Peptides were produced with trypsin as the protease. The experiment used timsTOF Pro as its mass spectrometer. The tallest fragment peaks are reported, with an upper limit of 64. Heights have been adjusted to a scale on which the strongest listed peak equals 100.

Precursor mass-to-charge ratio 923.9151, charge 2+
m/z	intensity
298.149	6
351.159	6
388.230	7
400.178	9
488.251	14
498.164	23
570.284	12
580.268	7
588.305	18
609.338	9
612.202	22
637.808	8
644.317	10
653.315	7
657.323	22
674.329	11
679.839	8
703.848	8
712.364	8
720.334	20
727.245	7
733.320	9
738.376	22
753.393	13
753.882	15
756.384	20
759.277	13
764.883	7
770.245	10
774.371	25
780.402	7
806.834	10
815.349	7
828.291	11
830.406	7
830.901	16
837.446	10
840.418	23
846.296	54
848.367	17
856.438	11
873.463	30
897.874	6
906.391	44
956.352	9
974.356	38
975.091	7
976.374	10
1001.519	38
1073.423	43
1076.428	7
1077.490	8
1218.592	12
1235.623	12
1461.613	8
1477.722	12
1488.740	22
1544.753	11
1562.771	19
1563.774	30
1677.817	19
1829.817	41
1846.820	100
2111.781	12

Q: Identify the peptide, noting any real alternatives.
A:
1) VTQGTTSVVQSFNRGDC[+47.9847] (fairly confident)

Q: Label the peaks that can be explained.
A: {"498.164": "y4", "570.284": "b6-H2O", "588.305": "b6", "612.202": "y5", "657.323": "b7-H2O", "753.393": "b14++", "756.384": "b8-H2O", "759.277": "y6", "815.349": "y15-NH3++", "828.291": "y7-H2O", "830.406": "b16-H2O++", "830.901": "b16-NH3++", "846.296": "y7", "856.438": "b9-NH3", "873.463": "b9", "956.352": "y8-H2O", "974.356": "y8", "1001.519": "b10", "1073.423": "y9", "1218.592": "b12-NH3", "1235.623": "b12", "1461.613": "y13", "1488.740": "b14-NH3", "1544.753": "b15-H2O", "1562.771": "b15", "1563.774": "b15 13C", "1677.817": "b16", "1846.820": "p"}

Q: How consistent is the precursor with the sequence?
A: The calculated m/z equals 923.9154; accordingly, the error equals -0.4 ppm.

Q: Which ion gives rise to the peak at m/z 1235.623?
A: Peak m/z 1235.623 -> b12: the first 12 residues (VTQGTTSVVQSF), charge 1+.

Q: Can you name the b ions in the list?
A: b6, b9, b10, b12, b14, b15 and b16.